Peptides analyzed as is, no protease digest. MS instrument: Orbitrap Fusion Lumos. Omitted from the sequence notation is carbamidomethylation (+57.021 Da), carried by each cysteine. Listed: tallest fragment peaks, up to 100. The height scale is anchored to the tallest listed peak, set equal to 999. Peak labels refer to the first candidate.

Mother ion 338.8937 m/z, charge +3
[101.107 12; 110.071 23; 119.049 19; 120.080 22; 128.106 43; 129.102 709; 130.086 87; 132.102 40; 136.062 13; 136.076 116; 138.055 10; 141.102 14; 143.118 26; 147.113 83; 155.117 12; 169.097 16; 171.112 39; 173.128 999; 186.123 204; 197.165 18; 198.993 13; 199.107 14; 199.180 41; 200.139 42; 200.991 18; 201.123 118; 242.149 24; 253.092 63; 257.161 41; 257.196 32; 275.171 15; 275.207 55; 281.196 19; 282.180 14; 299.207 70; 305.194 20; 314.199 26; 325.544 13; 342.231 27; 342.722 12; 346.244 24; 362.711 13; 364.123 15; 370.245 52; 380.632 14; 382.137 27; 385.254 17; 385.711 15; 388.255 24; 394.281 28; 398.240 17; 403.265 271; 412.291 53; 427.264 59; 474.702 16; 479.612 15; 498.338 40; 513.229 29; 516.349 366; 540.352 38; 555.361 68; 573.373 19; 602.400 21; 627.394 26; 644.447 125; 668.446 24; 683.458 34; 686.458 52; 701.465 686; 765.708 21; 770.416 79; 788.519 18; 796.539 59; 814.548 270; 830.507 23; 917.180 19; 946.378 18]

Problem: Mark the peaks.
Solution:
| m/z | ion |
|---|---|
| 147.113 | y1 |
| 275.207 | y2 |
| 346.244 | y3 |
| 403.265 | y4 |
| 516.349 | y5 |
| 644.447 | y6 |
| 701.465 | y7 |
| 814.548 | y8 |
| 201.123 | b2 |
| 129.102 | y1-H2O |
| 130.086 | y1-NH3 |
| 257.196 | y2-H2O |
| 385.254 | y4-H2O |
| 342.722 | y7-NH3 2+ |
| 173.128 | a2 |
| 143.118 | int LG-CO |
| 171.112 | int LG |
| 186.123 | int GK |
| 200.139 | int AK |
| 242.149 | int IGA |
| 257.161 | int GAK |
| 299.207 | int LGK |
| 370.245 | int KIGA |
| 412.291 | int LLGK |
| 101.107 | Imm-K |

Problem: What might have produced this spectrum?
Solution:
#1 SLLGKIGAKK, 0.99

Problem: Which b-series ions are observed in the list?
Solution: b2.

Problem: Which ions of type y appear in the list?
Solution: y1, y2, y3, y4, y5, y6, y7 and y8.